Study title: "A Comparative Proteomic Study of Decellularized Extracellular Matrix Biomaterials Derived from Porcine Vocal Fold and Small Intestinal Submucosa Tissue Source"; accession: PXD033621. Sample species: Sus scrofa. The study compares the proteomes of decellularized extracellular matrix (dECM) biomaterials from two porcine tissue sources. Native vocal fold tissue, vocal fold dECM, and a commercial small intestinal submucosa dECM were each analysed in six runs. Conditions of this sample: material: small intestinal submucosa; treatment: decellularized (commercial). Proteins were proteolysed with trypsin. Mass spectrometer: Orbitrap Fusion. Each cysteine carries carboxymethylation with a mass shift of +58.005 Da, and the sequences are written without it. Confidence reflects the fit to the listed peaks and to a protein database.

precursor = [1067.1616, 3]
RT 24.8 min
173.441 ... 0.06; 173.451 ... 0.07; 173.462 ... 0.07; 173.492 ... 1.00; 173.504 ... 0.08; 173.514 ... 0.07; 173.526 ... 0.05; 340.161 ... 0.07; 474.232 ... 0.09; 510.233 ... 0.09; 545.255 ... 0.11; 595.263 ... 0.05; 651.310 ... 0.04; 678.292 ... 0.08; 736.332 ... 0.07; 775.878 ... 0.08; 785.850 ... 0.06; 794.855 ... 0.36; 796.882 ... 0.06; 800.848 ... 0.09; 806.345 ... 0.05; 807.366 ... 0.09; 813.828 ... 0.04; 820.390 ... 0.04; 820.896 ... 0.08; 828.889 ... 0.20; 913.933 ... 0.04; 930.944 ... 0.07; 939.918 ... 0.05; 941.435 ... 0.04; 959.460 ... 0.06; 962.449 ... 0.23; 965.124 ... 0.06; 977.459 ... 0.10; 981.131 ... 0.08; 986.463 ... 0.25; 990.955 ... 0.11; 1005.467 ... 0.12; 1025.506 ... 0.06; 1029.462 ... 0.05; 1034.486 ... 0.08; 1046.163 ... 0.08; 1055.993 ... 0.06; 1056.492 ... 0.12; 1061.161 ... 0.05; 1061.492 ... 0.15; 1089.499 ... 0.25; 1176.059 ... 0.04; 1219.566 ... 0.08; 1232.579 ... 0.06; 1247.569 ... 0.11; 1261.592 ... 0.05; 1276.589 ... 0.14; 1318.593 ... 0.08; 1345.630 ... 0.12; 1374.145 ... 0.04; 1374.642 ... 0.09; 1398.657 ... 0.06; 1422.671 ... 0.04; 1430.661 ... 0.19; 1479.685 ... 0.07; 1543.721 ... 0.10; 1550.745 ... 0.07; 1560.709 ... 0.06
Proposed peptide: GGAGPP[+15.9949]GPEGGKGP[+15.9949]AGPP[+15.9949]GPP[+15.9949]GAAGTP[+15.9949]GLQGM[+15.9949]P[+15.9949]GER
Conf.: 0.35
Lower-ranked matches: other [0.65]
Neutral mass: 3198.463 Da
Ion assignments:
474.232,y4
678.292,y6 +GM[+15.9949]
806.345,y7 +Q
1089.499,y10 +P[+15.9949]GL
545.255,y10^2
1247.569,y12 +GT
1318.593,y13 +A
828.889,y17^2
913.933,y19^2 +P[+15.9949]G
962.449,y20^2 +P
990.955,y21^2 +G
1232.579,y27^2
1345.630,y29^2 +PE
1374.145,y30^2 +G
1430.661,y31^2 +P[+15.9949]
340.161,b5
510.233,b7 +P[+15.9949]G
736.332,b9 +PE
1219.566,b15
1276.589,b16 +G
1543.721,b19 +PP[+15.9949]G
820.896,b20^2 +P
941.435,b23^2 +P[+15.9949]GA
1005.467,b25^2 +AG
1055.993,b26^2 +T
1261.592,b30^2
1025.506,y10-CH4SO
796.882,y17-CH4SO^2
1398.657,y31-CH4SO^2
1061.161,precursor-H2O^3
1061.492,precursor-NH3^3
1056.492,b26^2 isotope
1374.642,y30^2 isotope